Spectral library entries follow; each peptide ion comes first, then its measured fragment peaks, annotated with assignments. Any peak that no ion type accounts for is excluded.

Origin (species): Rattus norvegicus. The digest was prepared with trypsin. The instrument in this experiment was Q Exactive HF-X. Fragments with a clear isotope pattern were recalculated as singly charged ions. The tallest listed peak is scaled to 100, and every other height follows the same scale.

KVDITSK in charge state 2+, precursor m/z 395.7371
129.102 100 (y1-H2O+);
130.086 32 (y1-NH3+);
147.113 51 (y1+);
234.145 26 (y2+);
326.167 9 (b3-NH3+);
335.193 17 (y3+);
387.226 7 (precursor-NH3++);
448.281 7 (y4+);
563.300 22 (y5+);
662.370 26 (y6+)
Estimated confidence: confident, 99%